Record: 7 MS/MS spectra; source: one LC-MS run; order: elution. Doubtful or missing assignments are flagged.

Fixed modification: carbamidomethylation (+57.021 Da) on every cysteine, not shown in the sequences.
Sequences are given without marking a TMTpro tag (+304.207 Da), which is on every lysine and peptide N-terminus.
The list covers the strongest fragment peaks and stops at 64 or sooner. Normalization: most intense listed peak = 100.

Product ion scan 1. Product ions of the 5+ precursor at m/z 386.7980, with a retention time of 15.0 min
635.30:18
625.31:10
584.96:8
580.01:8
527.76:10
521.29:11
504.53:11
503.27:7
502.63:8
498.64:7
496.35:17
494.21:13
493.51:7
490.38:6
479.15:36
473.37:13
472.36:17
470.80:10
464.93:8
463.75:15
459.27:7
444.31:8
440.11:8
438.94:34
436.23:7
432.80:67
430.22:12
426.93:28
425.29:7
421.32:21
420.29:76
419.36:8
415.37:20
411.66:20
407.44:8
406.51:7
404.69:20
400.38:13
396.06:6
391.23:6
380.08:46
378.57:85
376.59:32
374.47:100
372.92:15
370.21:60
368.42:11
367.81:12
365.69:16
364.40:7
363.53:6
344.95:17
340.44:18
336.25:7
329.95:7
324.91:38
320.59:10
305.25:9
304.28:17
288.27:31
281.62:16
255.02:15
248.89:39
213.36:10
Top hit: DTNHGPQNHEAHLR (almost certain, 99%)
Elemental formula: C74[13C]7H125N27[15N]2O26 | Precursor neutral mass: 1928.954 Da | Residues whose order the peaks leave open: L13-R14
Assignments:
y4^2 248.89
y2 288.27
b5^2 415.37
b1 420.29
b1 iso1 421.32
y3 425.29
y11^3 432.80
y7^2 438.94
b6^2 463.75
b10^3 479.15
y4 496.35
b2 521.29
b7^2 527.76
y10^2 580.01
b8^2 584.96
y5 625.31
b3 635.30

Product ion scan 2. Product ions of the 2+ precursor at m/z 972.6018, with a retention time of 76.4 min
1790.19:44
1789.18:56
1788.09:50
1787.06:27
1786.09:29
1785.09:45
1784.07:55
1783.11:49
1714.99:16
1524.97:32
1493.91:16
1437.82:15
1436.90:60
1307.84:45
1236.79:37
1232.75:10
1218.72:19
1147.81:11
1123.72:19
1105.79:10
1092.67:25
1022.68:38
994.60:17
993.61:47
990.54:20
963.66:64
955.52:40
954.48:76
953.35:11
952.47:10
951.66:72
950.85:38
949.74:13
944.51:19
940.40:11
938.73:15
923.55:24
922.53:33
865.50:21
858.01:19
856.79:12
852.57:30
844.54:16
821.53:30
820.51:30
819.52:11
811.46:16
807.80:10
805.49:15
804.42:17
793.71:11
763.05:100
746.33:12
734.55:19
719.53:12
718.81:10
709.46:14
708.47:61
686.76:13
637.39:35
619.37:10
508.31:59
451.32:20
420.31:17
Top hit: DKVATLAEGK (almost certain, 99%)
Elemental formula: C68[13C]21H153N15[15N]6O25 | Species: Rattus norvegicus | Precursor neutral mass: 1943.189 Da | Residues whose order the peaks leave open: none
Assignments:
b1 420.31
y1 451.32
y2 508.31
y3-H2O 619.37
y3 637.39
y4 708.47
y4 iso1 709.46
y9^2 763.05
y5-NH3 804.42
y5 821.53
b2 852.57
y6 922.53
b3 951.66
b3 iso1 952.47
parent-H2O^2 963.66
y7 993.61
y7 iso1 994.60
b4 1022.68
y8 1092.67
b5-H2O 1105.79
b5 1123.72
b6-H2O 1218.72
b6 1236.79
b7 1307.84
b8 1436.90
b8 iso1 1437.82
b9 1493.91
y9 1524.97

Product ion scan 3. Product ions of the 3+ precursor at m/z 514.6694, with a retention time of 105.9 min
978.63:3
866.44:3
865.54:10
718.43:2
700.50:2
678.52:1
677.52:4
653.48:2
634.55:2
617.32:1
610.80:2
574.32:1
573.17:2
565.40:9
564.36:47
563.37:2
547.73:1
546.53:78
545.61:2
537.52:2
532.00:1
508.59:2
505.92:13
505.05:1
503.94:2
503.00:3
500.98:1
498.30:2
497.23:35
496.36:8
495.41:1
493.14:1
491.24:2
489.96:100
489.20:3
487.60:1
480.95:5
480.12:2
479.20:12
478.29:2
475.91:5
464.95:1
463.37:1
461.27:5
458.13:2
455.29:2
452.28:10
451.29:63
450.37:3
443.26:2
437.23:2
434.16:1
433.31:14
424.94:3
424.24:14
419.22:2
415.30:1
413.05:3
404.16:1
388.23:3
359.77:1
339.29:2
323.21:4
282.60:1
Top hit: QLATFILK (almost certain, 99%)
Elemental formula: C61[13C]14H126N12[15N]4O17 | Species: Rattus norvegicus | Precursor neutral mass: 1540.986 Da | Residues whose order the peaks leave open: Q1-T4
Assignments:
y4^2 413.05
b5-H2O^2 424.24
b1 or b5^2 433.31
y1 451.29
y1 iso1 452.28
b6-H2O^2 480.95
b6^2 489.96
b7-H2O^2 537.52
y2 564.36
y2 iso1 565.40
y3 677.52
y3 iso1 678.52
b4 718.43
b5 865.54
b5 iso1 866.44
b6 978.63

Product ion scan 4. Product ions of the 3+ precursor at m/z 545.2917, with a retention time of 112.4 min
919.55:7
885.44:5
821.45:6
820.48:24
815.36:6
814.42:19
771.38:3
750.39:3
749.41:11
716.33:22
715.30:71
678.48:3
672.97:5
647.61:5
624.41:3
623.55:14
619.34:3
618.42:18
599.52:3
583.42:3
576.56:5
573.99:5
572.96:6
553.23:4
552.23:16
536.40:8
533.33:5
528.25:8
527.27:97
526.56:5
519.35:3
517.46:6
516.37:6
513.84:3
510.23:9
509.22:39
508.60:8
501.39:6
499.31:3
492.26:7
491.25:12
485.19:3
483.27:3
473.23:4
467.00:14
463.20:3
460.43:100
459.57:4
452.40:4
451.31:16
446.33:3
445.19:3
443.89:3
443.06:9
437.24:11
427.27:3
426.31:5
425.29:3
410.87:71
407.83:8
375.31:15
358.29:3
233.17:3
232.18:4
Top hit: TLVMAVYDFDR (almost certain, 99%)
Elemental formula: C68[13C]7H117N15[15N]2O21S | Species: Rattus norvegicus | Precursor neutral mass: 1632.853 Da | Residues whose order the peaks leave open: T1-L2, F9-R11
Assignments:
y5^2 358.29
b4^2 375.31
y6^2 407.83
b5^2 410.87
y3 437.24
y7^2 443.06
b6-H2O^2 451.31
b6^2 460.43
a2 491.25
y8^2 509.22
b2 519.35
y4 552.23
y4 iso1 553.23
b3 618.42
b3 iso1 619.34
y5 715.30
y5 iso1 716.33
b4 749.41
b4 iso1 750.39
y6 814.42
y6 iso1 815.36
b5 820.48
b5 iso1 821.45
y7 885.44
b6 919.55

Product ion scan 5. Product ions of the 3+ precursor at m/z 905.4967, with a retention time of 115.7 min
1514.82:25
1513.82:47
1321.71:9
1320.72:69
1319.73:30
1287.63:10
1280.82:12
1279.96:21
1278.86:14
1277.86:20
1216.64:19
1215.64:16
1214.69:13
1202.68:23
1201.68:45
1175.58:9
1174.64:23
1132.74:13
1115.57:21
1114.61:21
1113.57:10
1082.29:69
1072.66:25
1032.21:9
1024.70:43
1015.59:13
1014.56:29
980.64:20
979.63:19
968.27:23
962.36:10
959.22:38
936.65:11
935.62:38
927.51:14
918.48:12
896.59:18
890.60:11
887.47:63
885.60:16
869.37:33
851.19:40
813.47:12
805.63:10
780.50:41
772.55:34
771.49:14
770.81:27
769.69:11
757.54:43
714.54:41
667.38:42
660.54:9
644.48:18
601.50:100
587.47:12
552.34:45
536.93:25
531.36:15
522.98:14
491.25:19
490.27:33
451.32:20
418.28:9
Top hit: LLIQYHEPELCSFLDTK (almost certain, 99%)
Elemental formula: C112[13C]14H198N24[15N]4O35S | Species: Rattus norvegicus | Precursor neutral mass: 2713.468 Da | Residues whose order the peaks leave open: I3-Q4, P8-E9
Assignments:
b1 418.28
y1 451.32
b2 531.36
b6^2 536.93
y2 552.34
b7^2 601.50
b3 or y8^2 644.48
y3 667.38
b9^2 714.54
y10^2 757.54
b10^2 770.81
b4 772.55
y4 780.50
b11^2 851.19
b12-H2O^2 885.60
y12^2 890.60
y5 927.51
b5 935.62
b5 iso1 936.65
b13-H2O^2 959.22
b13^2 968.27
y6 1014.56
y6 iso1 1015.59
b14^2 1024.70
b6 1072.66
b15^2 1082.29
b16^2 1132.74
y7 1174.64
y7 iso1 1175.58
b7 1201.68
b7 iso1 1202.68
y8 1287.63
y10 1513.82
y10 iso1 1514.82

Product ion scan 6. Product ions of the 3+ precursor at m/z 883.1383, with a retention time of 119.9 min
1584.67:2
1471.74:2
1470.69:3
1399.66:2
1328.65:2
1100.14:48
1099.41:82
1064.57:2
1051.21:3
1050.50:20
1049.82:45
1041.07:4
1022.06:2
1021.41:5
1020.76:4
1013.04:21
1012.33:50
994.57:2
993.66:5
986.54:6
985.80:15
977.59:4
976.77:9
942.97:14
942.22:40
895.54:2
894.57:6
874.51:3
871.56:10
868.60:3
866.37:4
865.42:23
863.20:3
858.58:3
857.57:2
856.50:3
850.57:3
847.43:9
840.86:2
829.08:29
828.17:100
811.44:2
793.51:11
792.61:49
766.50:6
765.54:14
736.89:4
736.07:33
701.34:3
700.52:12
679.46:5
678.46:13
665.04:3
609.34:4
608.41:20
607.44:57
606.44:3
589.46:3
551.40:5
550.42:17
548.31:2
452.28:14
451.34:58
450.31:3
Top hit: SGGM[Oxidation]GSASEMLAALAVESAGVK (about even, 60%); alternatively SGGMGSASEM[Oxidation]LAALAVESAGVK (less likely, 35%)
Same sequence; the site is what is uncertain.
Species: Rattus norvegicus | Precursor neutral mass: 2646.393 Da
Assignments (best match):
y1 451.34
y1 iso1 452.28
y2 550.42
y2 iso1 551.40
y3 607.44
y3 iso1 608.41
b11^2 665.04
y4 678.46
y4 iso1 679.46
b12^2 700.52
b13^2 736.07
y5 765.54
y5 iso1 766.50
b14^2 792.61
b15^2 828.17
y14^2 847.43
y6 894.57
y6 iso1 895.54
b17^2 942.22
b18-H2O^2 976.77
b18^2 985.80
y7 993.66
y7 iso1 994.57
b19-H2O^2 1012.33
b20^2 1049.82
y8 1064.57
b21^2 1099.41
y20^2 1100.14
b11 1328.65
b12 1399.66
b13 1470.69
b13 iso1 1471.74

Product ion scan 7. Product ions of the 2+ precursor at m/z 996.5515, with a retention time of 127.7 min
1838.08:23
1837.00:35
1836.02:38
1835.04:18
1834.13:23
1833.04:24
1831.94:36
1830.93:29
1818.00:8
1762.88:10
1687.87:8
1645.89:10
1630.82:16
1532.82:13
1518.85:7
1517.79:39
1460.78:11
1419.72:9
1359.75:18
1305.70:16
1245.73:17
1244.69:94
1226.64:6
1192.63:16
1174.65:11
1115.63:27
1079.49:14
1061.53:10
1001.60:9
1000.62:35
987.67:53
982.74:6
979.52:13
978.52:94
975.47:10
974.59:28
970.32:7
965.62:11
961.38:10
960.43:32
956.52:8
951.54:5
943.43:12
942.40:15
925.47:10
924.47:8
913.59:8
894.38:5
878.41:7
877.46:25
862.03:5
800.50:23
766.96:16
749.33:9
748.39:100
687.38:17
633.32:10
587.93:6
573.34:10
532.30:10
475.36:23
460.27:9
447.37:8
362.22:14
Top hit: GLGTDEDSILNLLTAR (almost certain, 99%)
Elemental formula: C79[13C]7H147N21[15N]2O30 | Species: Rattus norvegicus | Precursor neutral mass: 1991.088 Da | Residues whose order the peaks leave open: T14-A15
Assignments:
b1 362.22
a2 447.37
y4 460.27
b2 475.36
b3 532.30
y5 573.34
b4 633.32
y6 687.38
b5 748.39
b5 iso1 749.33
y7 800.50
b6 877.46
b6 iso1 878.41
y8 913.59
b7-H2O 974.59
b7-H2O iso1 975.47
y9-H2O 982.74
parent-H2O^2 987.67
y9 1000.62
y9 iso1 1001.60
b8-H2O 1061.53
b8 1079.49
y10 1115.63
b9-H2O 1174.65
b9 1192.63
y11-H2O 1226.64
y11 1244.69
y11 iso1 1245.73
b10 1305.70
y12 1359.75
b11 1419.72
y13 1460.78
y14 1517.79
y14 iso1 1518.85
b12 1532.82
y15 1630.82
b13 1645.89
b15 1818.00

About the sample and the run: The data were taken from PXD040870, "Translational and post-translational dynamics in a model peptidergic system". The biological source of the sample is Rattus norvegicus. The sample: strain: Sprague Dawley; material: supraoptic nucleus (neuronal cell bodies); group: treatments mixed within TMT plex: control and 48 h water deprivation; fraction: 12. The sample was digested using trypsin. MS2 spectra: CID, acquired on Orbitrap Fusion Lumos. Expect fragment mass errors of up to 0.5 m/z.